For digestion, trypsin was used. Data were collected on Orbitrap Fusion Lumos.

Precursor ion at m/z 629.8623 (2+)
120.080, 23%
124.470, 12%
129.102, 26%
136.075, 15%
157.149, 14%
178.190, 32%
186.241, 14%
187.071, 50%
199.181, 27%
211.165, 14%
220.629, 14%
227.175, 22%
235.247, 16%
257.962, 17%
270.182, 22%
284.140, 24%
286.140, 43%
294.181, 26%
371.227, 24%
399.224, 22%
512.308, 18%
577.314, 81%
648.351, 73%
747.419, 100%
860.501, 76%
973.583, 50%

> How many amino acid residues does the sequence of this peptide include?
11 residues long.

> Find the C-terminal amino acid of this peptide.
Lysine (K)

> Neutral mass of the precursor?
From (m/z − 1.00728) × 2 we get 1257.710 Da.

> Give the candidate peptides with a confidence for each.
Q[+0.9840]GVLLVAPWFK, 98%

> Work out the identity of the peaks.
747.419 [y(6)]; 577.314 [y(4)]; 860.501 [y(7)]; 648.351 [y(5)]; 187.071 [b(2)]; 973.583 [y(8)]; 286.140 [b(3)]; 199.181 [int LL-CO]; 294.181 [y(2)]; 129.102 [y(1)-H2O]; 284.140 [int PW]; 371.227 [a(4)]; 120.080 [immonium F]; 227.175 [int LL]; 399.224 [b(4)]; 270.182 [int GVL]; 512.308 [b(5)]

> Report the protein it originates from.
Solute carrier family 23 member 2 (SLC23A2, Q9UGH3), residues 353 to 363.

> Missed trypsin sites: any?
Missed cleavages: none.

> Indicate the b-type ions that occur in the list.
b2, b3, b4 and b5.